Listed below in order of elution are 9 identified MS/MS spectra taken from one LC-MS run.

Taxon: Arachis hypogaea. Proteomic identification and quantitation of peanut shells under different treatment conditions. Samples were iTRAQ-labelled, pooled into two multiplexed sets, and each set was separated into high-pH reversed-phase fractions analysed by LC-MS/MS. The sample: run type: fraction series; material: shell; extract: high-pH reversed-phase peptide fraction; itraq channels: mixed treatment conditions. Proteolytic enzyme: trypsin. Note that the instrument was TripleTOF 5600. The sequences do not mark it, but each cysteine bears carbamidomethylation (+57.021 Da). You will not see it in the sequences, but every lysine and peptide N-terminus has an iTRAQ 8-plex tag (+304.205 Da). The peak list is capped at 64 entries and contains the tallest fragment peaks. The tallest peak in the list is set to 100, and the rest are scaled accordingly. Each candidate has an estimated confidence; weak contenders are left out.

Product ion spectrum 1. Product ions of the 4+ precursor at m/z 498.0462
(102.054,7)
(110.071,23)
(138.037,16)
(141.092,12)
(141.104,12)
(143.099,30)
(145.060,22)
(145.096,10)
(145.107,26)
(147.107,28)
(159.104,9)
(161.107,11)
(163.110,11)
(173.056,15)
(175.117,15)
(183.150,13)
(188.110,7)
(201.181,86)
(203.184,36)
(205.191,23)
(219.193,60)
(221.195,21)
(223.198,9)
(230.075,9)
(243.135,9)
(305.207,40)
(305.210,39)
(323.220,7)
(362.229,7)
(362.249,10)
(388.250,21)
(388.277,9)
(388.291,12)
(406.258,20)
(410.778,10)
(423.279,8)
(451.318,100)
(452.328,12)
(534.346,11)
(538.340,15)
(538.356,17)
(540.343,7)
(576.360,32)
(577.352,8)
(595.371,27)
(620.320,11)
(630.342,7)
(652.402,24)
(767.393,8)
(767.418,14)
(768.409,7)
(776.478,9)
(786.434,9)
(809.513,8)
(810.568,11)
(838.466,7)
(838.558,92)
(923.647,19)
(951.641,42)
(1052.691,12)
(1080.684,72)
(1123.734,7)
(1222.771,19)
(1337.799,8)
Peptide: TKLEAADGGSK
ID confidence: very strong
Alternatives: none close
Molecular formula: C65[13C]21H149N22[15N]3O27
Intensity explained: 45%
Fragment assignments: {"y1": 451.318, "y2": 538.356, "y3": 595.371, "y4": 652.402, "y5": 767.418, "y6": 838.466, "b1": 406.258, "b2": 838.558, "b3": 951.641, "b4": 1080.684, "b5^2": 576.360, "b6": 1222.771, "b7": 1337.799, "y3-18": 577.352, "b2-18^2": 410.778, "a2": 810.568, "a3": 923.647, "a4": 1052.691, "internal DGG": 230.075, "imm E": 102.054, "cleaved tag": 305.210}

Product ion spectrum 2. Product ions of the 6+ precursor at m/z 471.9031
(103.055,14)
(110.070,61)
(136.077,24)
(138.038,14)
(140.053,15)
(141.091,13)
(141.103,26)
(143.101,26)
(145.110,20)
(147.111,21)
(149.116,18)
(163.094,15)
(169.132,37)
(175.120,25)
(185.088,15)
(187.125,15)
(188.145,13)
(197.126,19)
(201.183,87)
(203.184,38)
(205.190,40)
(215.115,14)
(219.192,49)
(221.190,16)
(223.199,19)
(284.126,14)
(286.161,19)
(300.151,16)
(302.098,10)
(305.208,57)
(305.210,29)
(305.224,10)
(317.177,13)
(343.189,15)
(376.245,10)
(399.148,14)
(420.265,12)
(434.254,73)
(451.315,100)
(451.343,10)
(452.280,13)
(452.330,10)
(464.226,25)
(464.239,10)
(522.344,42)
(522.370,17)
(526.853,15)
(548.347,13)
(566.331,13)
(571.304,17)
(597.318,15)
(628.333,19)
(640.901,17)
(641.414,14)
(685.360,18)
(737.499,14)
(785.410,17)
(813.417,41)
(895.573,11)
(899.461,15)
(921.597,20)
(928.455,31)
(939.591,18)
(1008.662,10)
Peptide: EHGGQNVNNEDDFFSNPVAK
ID confidence: strong
Alternatives: none close
Molecular formula: C108[13C]14H184N34[15N]2O41
Intensity explained: 25%
Fragment assignments: {"y1": 451.315, "b1": 434.254, "b2": 571.304, "b2^2": 286.161, "b3": 628.333, "b4": 685.360, "b4^2": 343.189, "b5": 813.417, "b6^2": 464.239, "imm H": 110.070}

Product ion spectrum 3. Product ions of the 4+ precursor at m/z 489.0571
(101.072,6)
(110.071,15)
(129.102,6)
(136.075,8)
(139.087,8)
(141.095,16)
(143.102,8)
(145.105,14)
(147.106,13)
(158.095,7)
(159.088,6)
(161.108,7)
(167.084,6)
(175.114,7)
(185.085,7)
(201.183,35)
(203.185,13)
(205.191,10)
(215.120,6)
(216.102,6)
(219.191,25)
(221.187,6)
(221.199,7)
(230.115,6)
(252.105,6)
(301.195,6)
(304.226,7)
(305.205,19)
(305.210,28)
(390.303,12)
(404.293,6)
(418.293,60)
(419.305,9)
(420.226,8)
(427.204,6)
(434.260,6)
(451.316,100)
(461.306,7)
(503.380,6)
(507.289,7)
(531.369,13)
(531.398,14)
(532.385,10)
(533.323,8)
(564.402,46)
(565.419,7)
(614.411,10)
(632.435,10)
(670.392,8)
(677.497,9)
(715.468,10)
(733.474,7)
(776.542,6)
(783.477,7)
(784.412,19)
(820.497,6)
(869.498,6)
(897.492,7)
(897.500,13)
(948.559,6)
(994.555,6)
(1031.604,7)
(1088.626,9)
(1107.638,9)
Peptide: ILTTSQTGAVIIK
ID confidence: very strong
Alternatives: none close
Molecular formula: C74[13C]14H157N21[15N]2O25
Intensity explained: 44%
Fragment assignments: {"y1": 451.316, "y2": 564.402, "y3": 677.497, "y4": 776.542, "b1": 418.293, "b2": 531.369, "b3": 632.435, "b4": 733.474, "b5": 820.497, "b6": 948.559, "b3-18": 614.411, "b4-18": 715.468, "b7-18": 1031.604, "b8-18": 1088.626, "a1": 390.303, "a2": 503.380, "cleaved tag": 305.210}

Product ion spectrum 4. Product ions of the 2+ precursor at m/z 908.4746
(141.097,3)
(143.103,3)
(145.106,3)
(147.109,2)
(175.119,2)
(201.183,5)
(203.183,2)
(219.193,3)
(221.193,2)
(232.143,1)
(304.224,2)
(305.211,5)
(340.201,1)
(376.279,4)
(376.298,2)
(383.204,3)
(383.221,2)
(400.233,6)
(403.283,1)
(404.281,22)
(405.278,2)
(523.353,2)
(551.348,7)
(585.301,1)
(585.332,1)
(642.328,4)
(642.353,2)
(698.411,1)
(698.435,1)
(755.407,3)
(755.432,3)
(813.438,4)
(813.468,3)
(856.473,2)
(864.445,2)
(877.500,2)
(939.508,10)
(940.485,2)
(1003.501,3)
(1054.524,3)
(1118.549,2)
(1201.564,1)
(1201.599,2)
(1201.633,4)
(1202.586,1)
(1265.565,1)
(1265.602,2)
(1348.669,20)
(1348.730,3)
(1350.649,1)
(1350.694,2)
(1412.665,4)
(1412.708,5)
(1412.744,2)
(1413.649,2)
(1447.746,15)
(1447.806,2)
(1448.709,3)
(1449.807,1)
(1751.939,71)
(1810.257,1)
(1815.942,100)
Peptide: VFFDM(ox)TIGGQPAGR
ID confidence: very strong
Alternatives: none close
Molecular formula: C74[13C]7H126N21[15N]O23S
Intensity explained: 54%
Fragment assignments: {"y1": 175.119, "y2": 232.143, "y4": 400.233, "y6": 585.301, "y7": 642.328, "y8": 755.407, "y9": 856.473, "y10": 1003.501, "y12": 1265.602, "y13": 1412.665, "b1": 404.281, "b2": 551.348, "b3": 698.411, "b4": 813.438, "y4-17": 383.204, "y11-64": 1054.524, "y12-64": 1201.599, "y13-64": 1348.669, "a1": 376.279, "a2": 523.353, "p": 1815.942, "cleaved tag": 305.211}

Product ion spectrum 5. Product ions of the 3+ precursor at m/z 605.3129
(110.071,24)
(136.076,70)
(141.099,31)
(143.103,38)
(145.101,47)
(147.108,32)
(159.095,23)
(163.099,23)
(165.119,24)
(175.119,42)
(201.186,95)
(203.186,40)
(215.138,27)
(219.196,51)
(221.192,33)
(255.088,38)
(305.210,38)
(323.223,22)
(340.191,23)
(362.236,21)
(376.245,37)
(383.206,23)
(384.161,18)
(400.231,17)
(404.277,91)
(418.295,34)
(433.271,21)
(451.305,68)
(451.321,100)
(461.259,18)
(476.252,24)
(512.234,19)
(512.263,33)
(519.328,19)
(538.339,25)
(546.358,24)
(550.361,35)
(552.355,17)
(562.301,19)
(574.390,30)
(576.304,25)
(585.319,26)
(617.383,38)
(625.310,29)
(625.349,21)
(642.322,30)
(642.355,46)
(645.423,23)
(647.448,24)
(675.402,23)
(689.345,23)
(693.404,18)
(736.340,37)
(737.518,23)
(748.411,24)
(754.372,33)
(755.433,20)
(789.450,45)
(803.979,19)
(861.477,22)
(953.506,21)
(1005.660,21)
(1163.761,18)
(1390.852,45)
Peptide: QLENAEAEISSYR
ID confidence: strong
Alternatives: none close
Molecular formula: C70[13C]7H124N21[15N]O28
Intensity explained: 12%
Fragment assignments: {"y1": 175.119, "y6": 754.372, "b1": 433.271, "b2": 546.358, "b3": 675.402, "b4": 789.450, "imm Y": 136.076}

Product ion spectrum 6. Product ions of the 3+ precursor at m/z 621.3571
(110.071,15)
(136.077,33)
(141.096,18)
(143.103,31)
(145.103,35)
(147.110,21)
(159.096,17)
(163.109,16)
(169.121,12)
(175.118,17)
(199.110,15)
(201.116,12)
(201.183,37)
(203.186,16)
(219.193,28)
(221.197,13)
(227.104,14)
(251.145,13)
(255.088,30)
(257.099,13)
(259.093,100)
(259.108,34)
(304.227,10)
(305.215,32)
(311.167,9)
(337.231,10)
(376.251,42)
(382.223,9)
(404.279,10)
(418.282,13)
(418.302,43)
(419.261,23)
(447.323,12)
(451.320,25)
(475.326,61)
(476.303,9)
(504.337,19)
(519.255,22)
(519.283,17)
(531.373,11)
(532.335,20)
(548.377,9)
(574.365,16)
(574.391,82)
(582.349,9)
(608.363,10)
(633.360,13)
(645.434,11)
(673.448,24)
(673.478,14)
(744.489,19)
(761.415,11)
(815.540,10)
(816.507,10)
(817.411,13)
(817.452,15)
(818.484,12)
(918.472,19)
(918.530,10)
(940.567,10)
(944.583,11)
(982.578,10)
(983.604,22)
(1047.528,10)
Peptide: AVVVAAETGGALGGMVR
ID confidence: very strong
Alternatives: none close
Molecular formula: C73[13C]7H140N23[15N]O24S
Intensity explained: 26%
Fragment assignments: {"y1": 175.118, "y10": 918.472, "y11": 1047.528, "b1": 376.251, "b2": 475.326, "b3": 574.391, "b4": 673.448, "b5": 744.489, "b6": 815.540, "b7": 944.583, "a2": 447.323, "cleaved tag": 305.215}

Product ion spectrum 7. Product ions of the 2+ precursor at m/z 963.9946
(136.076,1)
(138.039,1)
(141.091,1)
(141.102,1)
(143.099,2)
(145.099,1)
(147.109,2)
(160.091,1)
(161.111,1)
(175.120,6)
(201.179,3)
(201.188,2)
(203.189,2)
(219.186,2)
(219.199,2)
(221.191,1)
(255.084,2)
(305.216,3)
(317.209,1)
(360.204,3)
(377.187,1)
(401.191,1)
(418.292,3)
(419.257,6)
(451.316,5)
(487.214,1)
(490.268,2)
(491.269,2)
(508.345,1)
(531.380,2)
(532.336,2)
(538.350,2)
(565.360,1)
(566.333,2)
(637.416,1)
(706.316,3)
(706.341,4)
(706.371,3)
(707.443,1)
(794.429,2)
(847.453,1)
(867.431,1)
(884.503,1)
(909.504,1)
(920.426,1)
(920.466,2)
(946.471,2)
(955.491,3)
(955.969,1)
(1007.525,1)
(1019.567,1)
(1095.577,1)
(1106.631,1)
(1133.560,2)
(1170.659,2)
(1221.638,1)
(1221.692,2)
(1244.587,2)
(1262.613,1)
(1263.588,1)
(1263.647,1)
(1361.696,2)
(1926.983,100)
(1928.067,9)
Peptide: NFVENVVDSELSDR
ID confidence: strong
Alternatives: none close
Molecular formula: C75[13C]7H131N22[15N]O30
Intensity explained: 61%
Fragment assignments: {"y1": 175.120, "y3": 377.187, "y4": 490.268, "y6": 706.341, "y8": 920.426, "y10": 1133.560, "y11": 1262.613, "b1": 419.257, "b2": 566.333, "b4": 794.429, "b7": 1106.631, "b8": 1221.638, "y11-18": 1244.587, "p-17^2": 955.491, "p": 1926.983, "cleaved tag": 305.216}

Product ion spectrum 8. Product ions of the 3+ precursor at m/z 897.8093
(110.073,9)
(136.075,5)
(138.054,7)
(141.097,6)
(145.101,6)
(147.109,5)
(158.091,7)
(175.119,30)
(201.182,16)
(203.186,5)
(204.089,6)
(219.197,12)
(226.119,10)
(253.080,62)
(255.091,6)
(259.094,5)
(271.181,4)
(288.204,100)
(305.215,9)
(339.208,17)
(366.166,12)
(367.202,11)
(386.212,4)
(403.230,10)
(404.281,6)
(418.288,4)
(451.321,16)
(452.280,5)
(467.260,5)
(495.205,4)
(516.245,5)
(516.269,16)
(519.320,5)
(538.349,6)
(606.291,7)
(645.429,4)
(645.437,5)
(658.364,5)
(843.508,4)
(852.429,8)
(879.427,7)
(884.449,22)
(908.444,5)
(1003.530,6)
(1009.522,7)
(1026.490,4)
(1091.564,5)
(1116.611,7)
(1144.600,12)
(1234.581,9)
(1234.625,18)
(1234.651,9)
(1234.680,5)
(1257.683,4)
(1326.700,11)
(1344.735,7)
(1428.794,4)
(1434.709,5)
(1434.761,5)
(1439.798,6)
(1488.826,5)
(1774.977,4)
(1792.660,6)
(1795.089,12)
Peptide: AANAHDFIISLPQGYDTLVGER
ID confidence: strong
Alternatives: none close
Molecular formula: C113[13C]7H187N32[15N]O37
Intensity explained: 27%
Fragment assignments: {"y1": 175.119, "y11": 1234.625, "y13": 1434.709, "b6": 884.449, "b7^2": 516.269, "b8": 1144.600, "b9": 1257.683, "b10": 1344.735, "b16^2": 1009.522, "y1-17": 158.091, "b10-18": 1326.700, "b11-18": 1439.798, "a8": 1116.611, "imm H": 110.073, "imm Y": 136.075, "cleaved tag": 305.215}

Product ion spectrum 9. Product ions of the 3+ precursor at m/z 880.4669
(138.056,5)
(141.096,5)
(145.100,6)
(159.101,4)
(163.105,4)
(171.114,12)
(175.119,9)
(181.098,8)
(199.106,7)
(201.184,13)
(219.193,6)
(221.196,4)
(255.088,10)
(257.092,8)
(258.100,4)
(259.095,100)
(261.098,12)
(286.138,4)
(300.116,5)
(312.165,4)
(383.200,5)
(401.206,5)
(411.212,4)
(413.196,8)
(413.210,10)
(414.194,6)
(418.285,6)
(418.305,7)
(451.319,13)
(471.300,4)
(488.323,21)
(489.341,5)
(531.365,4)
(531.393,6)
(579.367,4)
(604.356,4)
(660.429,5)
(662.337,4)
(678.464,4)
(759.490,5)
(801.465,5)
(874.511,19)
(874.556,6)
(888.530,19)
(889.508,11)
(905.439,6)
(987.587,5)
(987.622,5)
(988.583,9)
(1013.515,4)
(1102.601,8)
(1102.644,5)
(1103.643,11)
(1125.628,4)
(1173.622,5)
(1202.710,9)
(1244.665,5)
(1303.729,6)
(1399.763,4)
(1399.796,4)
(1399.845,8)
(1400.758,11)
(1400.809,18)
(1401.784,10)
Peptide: LLEVDPSDAVVAIGDMMQK
ID confidence: strong
Alternatives: none close
Molecular formula: C101[13C]14H195N27[15N]2O36S2
Intensity explained: 12%
Fragment assignments: {"y1": 451.319, "y2": 579.367, "y6": 1013.515, "b1": 418.305, "b3": 660.429, "b4": 759.490, "b5": 874.511, "b8": 1173.622, "b9": 1244.665}